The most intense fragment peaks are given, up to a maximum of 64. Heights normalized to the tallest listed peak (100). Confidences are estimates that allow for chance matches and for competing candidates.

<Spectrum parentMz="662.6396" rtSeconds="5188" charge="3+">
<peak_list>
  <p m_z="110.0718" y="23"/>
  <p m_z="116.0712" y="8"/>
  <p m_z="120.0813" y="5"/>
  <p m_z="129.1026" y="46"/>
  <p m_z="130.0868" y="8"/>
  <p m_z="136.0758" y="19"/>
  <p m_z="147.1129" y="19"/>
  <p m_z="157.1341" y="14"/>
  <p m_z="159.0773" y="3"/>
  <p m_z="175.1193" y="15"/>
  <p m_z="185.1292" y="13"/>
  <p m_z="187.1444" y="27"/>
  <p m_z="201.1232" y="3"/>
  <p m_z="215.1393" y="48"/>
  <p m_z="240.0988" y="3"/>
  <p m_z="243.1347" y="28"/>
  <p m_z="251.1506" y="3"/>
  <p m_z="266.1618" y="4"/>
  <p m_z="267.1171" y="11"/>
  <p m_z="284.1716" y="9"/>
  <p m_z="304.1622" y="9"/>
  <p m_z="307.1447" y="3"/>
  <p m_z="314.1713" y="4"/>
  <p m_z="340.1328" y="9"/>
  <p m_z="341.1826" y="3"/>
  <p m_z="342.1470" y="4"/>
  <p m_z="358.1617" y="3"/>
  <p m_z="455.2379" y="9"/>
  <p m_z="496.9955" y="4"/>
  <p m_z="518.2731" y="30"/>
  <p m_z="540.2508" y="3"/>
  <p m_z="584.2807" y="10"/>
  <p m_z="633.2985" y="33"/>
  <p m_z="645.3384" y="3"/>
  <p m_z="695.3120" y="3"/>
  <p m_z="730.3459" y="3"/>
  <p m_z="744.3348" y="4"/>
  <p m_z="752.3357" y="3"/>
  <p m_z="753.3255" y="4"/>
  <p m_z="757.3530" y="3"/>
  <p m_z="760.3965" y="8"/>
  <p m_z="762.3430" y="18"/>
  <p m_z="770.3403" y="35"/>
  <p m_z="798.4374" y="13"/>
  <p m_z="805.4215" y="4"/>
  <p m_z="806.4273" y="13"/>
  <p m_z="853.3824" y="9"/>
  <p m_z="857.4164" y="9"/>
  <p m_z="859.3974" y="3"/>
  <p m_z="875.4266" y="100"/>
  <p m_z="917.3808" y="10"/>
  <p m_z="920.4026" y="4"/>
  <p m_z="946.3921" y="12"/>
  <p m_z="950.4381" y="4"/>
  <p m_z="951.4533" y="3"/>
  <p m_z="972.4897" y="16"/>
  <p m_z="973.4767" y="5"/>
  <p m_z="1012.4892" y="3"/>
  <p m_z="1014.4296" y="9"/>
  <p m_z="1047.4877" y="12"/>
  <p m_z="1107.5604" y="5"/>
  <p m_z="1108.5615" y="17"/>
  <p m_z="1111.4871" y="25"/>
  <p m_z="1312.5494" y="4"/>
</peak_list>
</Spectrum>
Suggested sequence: LEDFRVDPPM(+15.99)GEEGNHK
How sure: 99%
Elemental formula: C84H128N24O30S | Calculated monoisotopic mass: 1984.8949 Da | Matched intensity: 62% | Bonds covered: 11 of 16 | Organism: Homo sapiens | Observed mass: 1984.897 Da | Stretches of unproven order: L1-E2, F4-V6, G11-E12, G14-N15
Identified fragments:
ion	m/z
imm H	110.0718
imm F	120.0813
y(1)-18	129.1026
y(1)-17	130.0868
y(1)	147.1129
a(2)	215.1393
b(2)	243.1347
y(2)-18	266.1618
y(2)	284.1716
int. PPM(+15.99)	342.1470
b(3)	358.1617
y(4)	455.2379
int. DFRV	518.2731
y(5)	584.2807
y(6)-18	695.3120
y(7)-18	752.3357
y(7)-17	753.3255
b(6)	760.3965
y(7)	770.3403
y(8)-64	853.3824
b(7)-18	857.4164
b(7)	875.4266
y(8)	917.3808
b(16)(2+)	920.4026
y(9)-64	950.4381
b(8)	972.4897
y(9)	1014.4296
y(10)-64	1047.4877
y(10)	1111.4871

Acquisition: The sample was sourced from Homo sapiens. Sample conditions: strain: HEK293T; material: cells; method: Q Exactive, data-dependent MS/MS. The proteins had been digested by trypsin. The data were collected using HCD fragmentation.